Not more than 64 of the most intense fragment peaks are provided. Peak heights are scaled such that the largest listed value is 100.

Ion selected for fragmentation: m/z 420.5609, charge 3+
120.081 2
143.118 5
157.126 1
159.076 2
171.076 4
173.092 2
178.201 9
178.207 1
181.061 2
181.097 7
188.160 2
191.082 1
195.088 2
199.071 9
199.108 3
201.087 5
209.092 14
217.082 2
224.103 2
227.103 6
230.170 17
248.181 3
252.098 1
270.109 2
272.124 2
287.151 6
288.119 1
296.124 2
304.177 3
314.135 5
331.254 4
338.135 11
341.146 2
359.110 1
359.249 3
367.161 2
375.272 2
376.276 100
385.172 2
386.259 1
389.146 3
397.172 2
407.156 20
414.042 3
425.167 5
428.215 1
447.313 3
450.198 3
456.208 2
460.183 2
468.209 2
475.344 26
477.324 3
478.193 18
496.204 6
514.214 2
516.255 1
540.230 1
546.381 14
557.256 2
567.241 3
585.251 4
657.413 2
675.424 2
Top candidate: EPESAAEAVK(+229.16)
Conf.: 99%
Chemical formula: C51[13C]4H91N12[15N]O20
Calculated mass: 1258.6608 Da
Precursor error: +0.1 ppm
Explained intensity: 67%
Cleavages seen: 6 of 9
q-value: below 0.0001
Marked peaks: 376.276 -> y1 | 475.344 -> y2 | 546.381 -> y3 | 675.424 -> y4 | 227.103 -> b2 | 514.214 -> b5 | 585.251 -> b6 | 359.249 -> y1-NH3 | 657.413 -> y4-H2O | 209.092 -> b2-H2O | 338.135 -> b3-H2O | 425.167 -> b4-H2O | 496.204 -> b5-H2O | 567.241 -> b6-H2O | 199.108 -> a2 | 557.256 -> a6 | 159.076 -> internal-SA | 173.092 -> internal-AE-CO | 199.071 -> internal-ES-H2O | 201.087 -> internal-AE | 217.082 -> internal-ES | 270.109 -> internal-ESA-H2O | 272.124 -> internal-AAE | 288.119 -> internal-ESA | 296.124 -> internal-PES-H2O | 314.135 -> internal-PES | 385.172 -> internal-PESA | 456.208 -> internal-PESAA | 230.170 -> whole tag

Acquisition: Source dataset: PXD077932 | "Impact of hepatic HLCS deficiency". Sample: Mus musculus. Sample details: run type: fraction series; material: liver; genotype: Hlcs floxed; time: 24 h fasted; tmt mix: eGFP-injected control and iCre-injected Hlcs liver knockout; fraction: 20. Digestion enzyme: trypsin. Note that the data were acquired on Orbitrap Fusion Lumos with HCD fragmentation.